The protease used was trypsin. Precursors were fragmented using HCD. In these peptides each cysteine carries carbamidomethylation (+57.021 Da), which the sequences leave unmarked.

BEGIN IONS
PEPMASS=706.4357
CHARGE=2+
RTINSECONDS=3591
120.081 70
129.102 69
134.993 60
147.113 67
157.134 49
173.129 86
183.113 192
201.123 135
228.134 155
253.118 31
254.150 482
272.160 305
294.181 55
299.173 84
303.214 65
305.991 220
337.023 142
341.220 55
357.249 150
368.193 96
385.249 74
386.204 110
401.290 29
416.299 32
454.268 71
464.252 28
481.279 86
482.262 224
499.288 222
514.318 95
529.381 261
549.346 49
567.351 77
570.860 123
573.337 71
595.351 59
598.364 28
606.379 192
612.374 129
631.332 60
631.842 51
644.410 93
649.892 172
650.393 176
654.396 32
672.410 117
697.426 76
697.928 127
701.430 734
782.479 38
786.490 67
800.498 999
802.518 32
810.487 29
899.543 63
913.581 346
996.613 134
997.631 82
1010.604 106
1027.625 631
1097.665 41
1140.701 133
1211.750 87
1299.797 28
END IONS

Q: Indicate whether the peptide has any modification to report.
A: No.

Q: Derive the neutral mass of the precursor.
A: 1410.857 Da, the result of (m/z minus 1.00728) times 2.

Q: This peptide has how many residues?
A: It has 13 residues.

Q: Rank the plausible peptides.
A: ISALNIVGDLLRK
Chance of being right: 0.99

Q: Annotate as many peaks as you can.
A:
147.113,y1
303.214,y2
416.299,y3
529.381,y4
644.410,y5
701.430,y6
800.498,y7
913.581,y8
1027.625,y9
514.318,y9^2
1140.701,y10
570.860,y10^2
1211.750,y11
606.379,y11^2
649.892,y12^2
201.123,b2
272.160,b3
385.249,b4
499.288,b5
612.374,b6
129.102,y1-H2O
782.479,y7-H2O
1010.604,y9-NH3
183.113,b2-H2O
254.150,b3-H2O
481.279,b5-H2O
482.262,b5-NH3
595.351,b6-NH3
173.129,a2
357.249,a4
697.426,precursor-H2O^2
697.928,precursor-NH3^2
228.134,LN internal
299.173,ALN internal
341.220,LNI internal
386.204,SALN internal
650.393,y12^2 13C

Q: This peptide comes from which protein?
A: Nuclear distribution protein nudE homolog 1 (NDE1, Q9NXR1), residues 251 to 263; the same sequence is also encoded elsewhere (other genes: 1).

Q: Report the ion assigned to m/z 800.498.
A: That's y7 at m/z 800.498, in other words the last 7 residues (VGDLLRK), charge 1+.

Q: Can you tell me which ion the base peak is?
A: For m/z 800.498, the assignment is y7: the last 7 residues (VGDLLRK), charge 1+.

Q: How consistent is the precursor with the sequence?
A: The calculated m/z is 706.4352, so the error is +0.7 ppm.